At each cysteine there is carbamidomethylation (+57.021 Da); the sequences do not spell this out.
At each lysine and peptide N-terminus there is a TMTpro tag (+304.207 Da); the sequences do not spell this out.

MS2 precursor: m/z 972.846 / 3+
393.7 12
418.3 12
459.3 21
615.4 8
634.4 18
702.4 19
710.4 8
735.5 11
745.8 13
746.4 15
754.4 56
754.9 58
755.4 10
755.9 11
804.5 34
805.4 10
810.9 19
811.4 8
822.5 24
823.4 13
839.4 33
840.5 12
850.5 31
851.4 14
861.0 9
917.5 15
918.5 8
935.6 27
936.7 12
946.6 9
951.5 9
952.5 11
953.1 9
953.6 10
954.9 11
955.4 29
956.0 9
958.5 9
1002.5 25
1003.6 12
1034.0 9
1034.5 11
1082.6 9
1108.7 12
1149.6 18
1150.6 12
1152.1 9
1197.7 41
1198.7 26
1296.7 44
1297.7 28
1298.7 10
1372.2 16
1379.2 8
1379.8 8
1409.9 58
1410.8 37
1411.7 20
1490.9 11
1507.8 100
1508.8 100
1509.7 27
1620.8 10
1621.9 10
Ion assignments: 615.4 (y5), 702.4 (y6), 839.4 (y7), 1002.5 (y8), 1149.6 (y9), 1507.8 (y12), 754.4 (y12 2+), 418.3 (b1), 634.4 (b3), 735.5 (b4), 822.5 (b5), 935.6 (b6), 1197.7 (b8), 1409.9 (b10), 804.5 (b5-H2O), 917.5 (b6-H2O), 810.9 (y13 2+ or b12 2+), 1082.6 (b7 or y18-H2O 2+), 1296.7 (y10 or b9), 1620.8 (y13 or b12), 805.4 (b5-H2O isotope), 823.4 (b5 isotope), 840.5 (y7 isotope), 918.5 (b6-H2O isotope), 936.7 (b6 isotope), 1003.6 (y8 isotope), 1150.6 (y9 isotope), 1198.7 (b8 isotope), 1410.8 (b10 isotope), 1508.8 (y12 isotope)
Best candidate: LSETSIFDVLPNFFYHSNQVVR 99%
Mods: only the fixed ones | Bond coverage: 12 of 21 | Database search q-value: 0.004 | From protein: Acetyl-CoA carboxylase 1 (ACACA, Q13085) | Protein positions: 1125-1146 | Taxon: Homo sapiens | Precursor neutral mass: 2915.516 Da | Termini: one end was not made by the enzyme | Order not fixed by the main ion series: S2-E3, F7-D8, V9-L10, P11-F13, N18-R22

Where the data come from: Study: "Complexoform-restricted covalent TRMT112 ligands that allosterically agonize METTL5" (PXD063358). The material is from Homo sapiens. Proteins were proteolysed with trypsin. Fragmented using CID. MS2 resolution: low (0.5 m/z tolerance).